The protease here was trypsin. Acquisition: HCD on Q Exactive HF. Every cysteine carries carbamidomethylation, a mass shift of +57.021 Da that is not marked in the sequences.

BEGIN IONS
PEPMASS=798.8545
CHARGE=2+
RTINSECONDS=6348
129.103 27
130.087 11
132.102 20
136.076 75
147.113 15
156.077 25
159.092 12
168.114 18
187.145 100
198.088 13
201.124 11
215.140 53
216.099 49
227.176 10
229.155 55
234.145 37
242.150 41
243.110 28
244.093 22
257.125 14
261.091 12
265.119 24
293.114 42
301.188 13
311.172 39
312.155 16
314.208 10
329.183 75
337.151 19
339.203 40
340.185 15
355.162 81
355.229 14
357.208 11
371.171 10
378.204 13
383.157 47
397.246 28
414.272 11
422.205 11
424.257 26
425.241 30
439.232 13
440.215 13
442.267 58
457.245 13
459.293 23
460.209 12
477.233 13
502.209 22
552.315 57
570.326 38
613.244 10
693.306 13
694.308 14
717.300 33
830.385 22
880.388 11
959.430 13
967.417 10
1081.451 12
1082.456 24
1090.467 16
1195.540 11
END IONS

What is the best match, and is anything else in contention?
TLYEMELSQMQSH
Posterior probability: 99%

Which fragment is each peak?
156.077 y1, 243.110 y2, 371.171 y3, 502.209 y4, 717.300 y6, 830.385 y7, 959.430 y8, 1090.467 y9, 215.140 b2, 378.204 b3, 613.244 y5-NH3, 187.145 a2, 311.172 internal LSQ-H2O, 329.183 internal LSQ, 136.076 Y immonium

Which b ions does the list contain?
b2 and b3.

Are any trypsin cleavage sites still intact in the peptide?
Count: 0.

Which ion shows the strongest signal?
Peak m/z 187.145 -> a2: the first 2 residues (TL), charge 1+, minus CO.

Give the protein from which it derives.
Keratin, type II cytoskeletal 2 oral (KRT76, Q01546), residues 320 to 332.